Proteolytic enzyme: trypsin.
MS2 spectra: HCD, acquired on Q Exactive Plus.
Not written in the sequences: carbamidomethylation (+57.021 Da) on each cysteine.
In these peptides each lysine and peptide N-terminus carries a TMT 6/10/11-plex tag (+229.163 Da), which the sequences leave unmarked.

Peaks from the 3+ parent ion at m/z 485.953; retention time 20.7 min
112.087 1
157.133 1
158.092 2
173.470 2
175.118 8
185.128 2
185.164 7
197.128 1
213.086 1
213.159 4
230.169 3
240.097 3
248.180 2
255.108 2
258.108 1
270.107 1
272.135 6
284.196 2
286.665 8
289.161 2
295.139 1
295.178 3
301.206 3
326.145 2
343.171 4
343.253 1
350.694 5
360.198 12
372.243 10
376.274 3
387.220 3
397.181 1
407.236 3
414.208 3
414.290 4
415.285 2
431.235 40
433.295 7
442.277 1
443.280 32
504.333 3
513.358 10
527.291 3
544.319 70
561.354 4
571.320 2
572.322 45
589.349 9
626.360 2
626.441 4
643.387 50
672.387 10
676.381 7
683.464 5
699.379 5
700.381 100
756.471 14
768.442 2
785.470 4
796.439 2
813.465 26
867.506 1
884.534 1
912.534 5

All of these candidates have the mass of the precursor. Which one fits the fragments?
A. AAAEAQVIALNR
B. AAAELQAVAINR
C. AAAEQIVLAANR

(C)

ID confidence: firm
Marked peaks: 112.087: imm. R-NH3 | 157.133: int. LA-CO | 158.092: y1-NH3 | 175.118: y1 | 185.128: int. LA | 185.164: int. IV-CO | 213.159: int. IV | 230.169: tag ion | 240.097: int. EQ-H2O | 258.108: int. EQ | 272.135: y2-NH3 | 284.196: int. VLA | 289.161: y2 | 301.206: b1 | 343.171: y3-NH3 | 360.198: y3 | 372.243: b2 | 414.208: y4-NH3 | 415.285: a3 | 431.235: y4 | 443.280: b3 | 527.291: y5-NH3 | 544.319: y5 | 572.322: b4 | 626.360: y6-NH3 | 643.387: y6 | 672.387: a5 | 700.381: b5 | 756.471: y7 | 785.470: a6 | 796.439: b6-NH3 | 813.465: b6 | 867.506: y8-NH3 | 884.534: y8 | 912.534: b7